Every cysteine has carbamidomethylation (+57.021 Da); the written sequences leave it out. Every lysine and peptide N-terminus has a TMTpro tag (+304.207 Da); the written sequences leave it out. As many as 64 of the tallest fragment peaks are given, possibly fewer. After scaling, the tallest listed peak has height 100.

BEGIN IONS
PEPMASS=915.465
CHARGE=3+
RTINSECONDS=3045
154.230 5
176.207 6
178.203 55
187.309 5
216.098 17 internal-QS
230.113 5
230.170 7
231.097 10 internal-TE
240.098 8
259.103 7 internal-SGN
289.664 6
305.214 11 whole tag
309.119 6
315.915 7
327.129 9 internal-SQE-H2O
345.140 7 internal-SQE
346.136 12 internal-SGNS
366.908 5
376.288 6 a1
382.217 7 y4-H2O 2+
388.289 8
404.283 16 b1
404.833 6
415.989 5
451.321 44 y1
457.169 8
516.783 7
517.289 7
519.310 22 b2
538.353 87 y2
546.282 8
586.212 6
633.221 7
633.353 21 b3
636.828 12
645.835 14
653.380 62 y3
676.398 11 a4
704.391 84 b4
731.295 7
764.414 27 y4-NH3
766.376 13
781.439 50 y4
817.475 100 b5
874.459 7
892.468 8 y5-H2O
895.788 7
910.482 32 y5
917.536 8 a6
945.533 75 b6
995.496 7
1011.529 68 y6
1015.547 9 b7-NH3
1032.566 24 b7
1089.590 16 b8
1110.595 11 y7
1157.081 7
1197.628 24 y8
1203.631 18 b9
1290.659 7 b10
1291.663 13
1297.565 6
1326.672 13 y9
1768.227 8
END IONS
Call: VDNALQSGNSQESVTEQDSK
Confidence: secure, 99%
Modifications: only the fixed ones
Molecular formula: C100[13C]14H188N28[15N]4O45
Share of listed intensity explained: 77%
Backbone bonds with an ion: 19 of 19
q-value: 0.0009

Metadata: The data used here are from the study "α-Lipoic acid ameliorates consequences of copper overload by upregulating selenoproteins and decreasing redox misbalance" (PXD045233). Organism of origin: Mus musculus. The study tests whether alpha-lipoic acid (LA) mitigates copper overload in mouse 3T3-L1 preadipocytes lacking the copper transporter Atp7a, comparing it with the copper chelator bathocuproinedisulfonate (BCS). Wild type and Atp7a knockout cells were treated with or without LA or BCS for 10 days, and their proteomes were compared by TMT-labelled and DIA proteomics. Recorded for this sample: strain: 3T3-L1; material: preadipocytes; method: TMTpro labelling, no fractionation. Proteolysis: trypsin. MS2 fragmentation method: HCD.